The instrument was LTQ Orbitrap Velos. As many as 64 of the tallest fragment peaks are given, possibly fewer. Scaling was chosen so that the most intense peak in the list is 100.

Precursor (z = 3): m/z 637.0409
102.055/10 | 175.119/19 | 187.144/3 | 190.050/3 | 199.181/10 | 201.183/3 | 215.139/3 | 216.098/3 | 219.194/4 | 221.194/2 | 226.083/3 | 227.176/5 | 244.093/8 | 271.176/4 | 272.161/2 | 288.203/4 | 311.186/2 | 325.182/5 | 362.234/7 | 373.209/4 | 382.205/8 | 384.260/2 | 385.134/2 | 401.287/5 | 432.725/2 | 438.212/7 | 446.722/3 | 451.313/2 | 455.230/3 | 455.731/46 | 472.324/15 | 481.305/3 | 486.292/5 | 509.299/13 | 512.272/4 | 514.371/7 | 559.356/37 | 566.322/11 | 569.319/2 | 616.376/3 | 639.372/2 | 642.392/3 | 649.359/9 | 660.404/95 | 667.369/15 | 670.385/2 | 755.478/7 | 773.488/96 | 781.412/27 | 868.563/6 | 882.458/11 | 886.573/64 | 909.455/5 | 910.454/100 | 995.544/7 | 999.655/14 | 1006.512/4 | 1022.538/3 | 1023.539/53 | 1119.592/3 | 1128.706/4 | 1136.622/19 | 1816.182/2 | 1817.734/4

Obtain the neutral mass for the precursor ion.
1908.101 Da = 3 × (m/z − 1.00728).

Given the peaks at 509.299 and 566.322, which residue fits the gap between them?
Here the gap is 57.023, a match for glycine (G) with its residue mass of 57.021.

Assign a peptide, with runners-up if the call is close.
[+304.2054]-GFGTNELLLTSALIR
Match confidence: confident, 99%

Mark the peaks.
m/z 910.454: b6
m/z 773.488: y7
m/z 660.404: y6
m/z 886.573: y8
m/z 1023.539: b7
m/z 559.356: y5
m/z 781.412: b5
m/z 175.119: y1
m/z 1136.622: b8
m/z 472.324: y4
m/z 667.369: b4
m/z 999.655: y9
m/z 509.299: b2
m/z 566.322: b3
m/z 882.458: a6
m/z 199.181: internal-LL-CO
m/z 102.055: imm E
m/z 649.359: b4-H2O
m/z 244.093: internal-NE
m/z 755.478: y7-H2O
m/z 362.234: b1
m/z 995.544: a7
m/z 868.563: y8-H2O
m/z 227.176: internal-LL
m/z 401.287: y3
m/z 271.176: y2-NH3
m/z 1006.512: b7-NH3
m/z 288.203: y2
m/z 373.209: internal-LTSA
m/z 1128.706: y10
m/z 215.139: internal-LT
m/z 642.392: y6-H2O
m/z 481.305: a2
m/z 216.098: internal-TN
m/z 187.144: internal-LT-CO
m/z 226.083: internal-NE-H2O
m/z 1119.592: b8-NH3
m/z 384.260: y3-NH3
m/z 272.161: internal-SAL
m/z 639.372: a4

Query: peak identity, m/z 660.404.
It is y6 at m/z 660.404: the last 6 residues (TSALIR), charge 1+.

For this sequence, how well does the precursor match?
The calculated m/z comes out at 637.0402, for an error of +1.1 ppm.

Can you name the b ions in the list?
b1, b2, b3, b4, b5, b6, b7 and b8.